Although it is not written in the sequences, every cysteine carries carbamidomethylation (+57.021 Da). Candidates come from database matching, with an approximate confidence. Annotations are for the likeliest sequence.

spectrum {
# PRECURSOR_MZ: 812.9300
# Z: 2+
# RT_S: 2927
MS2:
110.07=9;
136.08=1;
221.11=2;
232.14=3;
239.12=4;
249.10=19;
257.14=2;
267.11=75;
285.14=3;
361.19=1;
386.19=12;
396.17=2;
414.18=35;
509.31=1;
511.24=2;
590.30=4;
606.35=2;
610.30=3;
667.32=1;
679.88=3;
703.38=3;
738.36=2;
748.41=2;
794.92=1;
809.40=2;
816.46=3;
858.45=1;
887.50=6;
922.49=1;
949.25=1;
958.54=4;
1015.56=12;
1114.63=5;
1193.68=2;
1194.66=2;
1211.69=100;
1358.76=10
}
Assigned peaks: y2 +GR (232.14); y3 +E (361.19); y5 +TQ (590.30); y6 +L (703.38); y7 +L (816.46); y8 +A (887.50); y9 +A (958.54); y10 +G (1015.56); y11 +V (1114.63); y12 +P (1211.69); y12^2 (606.35); y13 +F (1358.76); y13^2 (679.88); y14^2 +H (748.41); b2 +[Acetyl]-SH (267.11); b3 +F (414.18); b4 +P (511.24); b5 +V (610.30); b6 +G (667.32); b7 +A (738.36); b8 +A (809.40); b9 +L (922.49); y12-18 (1193.68); y12-17 (1194.66); b2-18 (249.10); b3-18 (396.17); a2 (239.12); a3 (386.19); int. HF-28 (257.14); int. HF (285.14); int. PVGAAL (509.31); imm H (110.07)
First choice: [Acetyl]-SHFPVGAALLTQEGR 99%
Molecular formula: C72H113N21O22; Explained intensity: 98%; Bond coverage: 12 of 14; From protein: Cytidine deaminase (CDA, P32320); Protein positions: 34-48; Species: Homo sapiens; Residues the ladder does not order: T11-Q12, G14-R15

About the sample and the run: The sample was obtained from Homo sapiens. MS/MS fragmentation: HCD.